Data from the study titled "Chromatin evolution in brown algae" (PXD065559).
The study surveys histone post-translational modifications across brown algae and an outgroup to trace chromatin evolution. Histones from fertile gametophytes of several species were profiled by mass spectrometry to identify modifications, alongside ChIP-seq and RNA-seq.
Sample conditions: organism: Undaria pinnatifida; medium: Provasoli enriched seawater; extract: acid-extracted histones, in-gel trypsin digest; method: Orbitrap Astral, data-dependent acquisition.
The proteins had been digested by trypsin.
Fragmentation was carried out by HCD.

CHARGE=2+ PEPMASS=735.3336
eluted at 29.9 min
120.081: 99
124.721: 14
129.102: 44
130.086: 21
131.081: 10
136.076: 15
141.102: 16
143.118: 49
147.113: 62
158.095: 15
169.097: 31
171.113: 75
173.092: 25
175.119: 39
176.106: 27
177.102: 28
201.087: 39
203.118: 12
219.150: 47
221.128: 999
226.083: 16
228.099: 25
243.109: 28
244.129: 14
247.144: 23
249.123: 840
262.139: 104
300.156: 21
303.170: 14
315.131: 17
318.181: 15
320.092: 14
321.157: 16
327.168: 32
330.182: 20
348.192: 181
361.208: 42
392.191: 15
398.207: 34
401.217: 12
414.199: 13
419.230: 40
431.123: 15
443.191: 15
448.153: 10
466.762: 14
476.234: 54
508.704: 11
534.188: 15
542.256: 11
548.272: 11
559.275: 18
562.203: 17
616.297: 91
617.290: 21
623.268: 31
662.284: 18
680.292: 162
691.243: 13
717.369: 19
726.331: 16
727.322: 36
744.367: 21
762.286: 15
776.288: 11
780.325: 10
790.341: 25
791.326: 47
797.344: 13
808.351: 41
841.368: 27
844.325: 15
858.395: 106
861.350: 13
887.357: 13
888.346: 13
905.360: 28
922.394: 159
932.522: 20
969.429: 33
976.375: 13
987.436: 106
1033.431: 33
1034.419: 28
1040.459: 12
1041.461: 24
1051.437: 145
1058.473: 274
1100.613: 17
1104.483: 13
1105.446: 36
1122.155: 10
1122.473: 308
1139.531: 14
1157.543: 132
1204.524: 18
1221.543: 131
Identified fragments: immonium F 120.08; y1-18 129.10; y1-17 130.09; internal VA-28 143.12; y1 147.11; internal VA 171.11; internal AE-28 173.09; internal AE 201.09; internal FV-28 219.15; a2 221.13; internal NQ 243.11; y2-18 244.13; internal FV 247.14; b2 249.12; y2 262.14; internal VAE 300.16; internal AEN 315.13; internal FVA 318.18; internal GM[Oxidation]D 320.09; b3-18 330.18; b3 348.19; y3 361.21; b4-18 401.22; internal VAEN 414.20; b4 419.23; internal AENQ 443.19; internal QGM[Oxidation]D 448.15; y4 476.23; b5 548.27; y5-64 559.28; y6-64 616.30; y5 623.27; y6-18 662.28; y6 680.29; prec-18^2 726.33; y7-18 790.34; y7-17 791.33; y7 808.35; y8-64 858.40; y8-17 905.36; y8 922.39; y9-64 987.44; y9-18 1033.43; y9-17 1034.42; y9 1051.44; y10-64 1058.47; y10-17 1105.45; y10 1122.47; y11-64 1157.54; y11-17 1204.52; y11 1221.54
Leading candidate: TFVAENQGM[Oxidation]DVS[Formyl]K (fairly high)
Monoisotopic mass: 1468.6504 Da
Mass error: +1.5 ppm
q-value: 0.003
Measured neutral mass: 1468.653 Da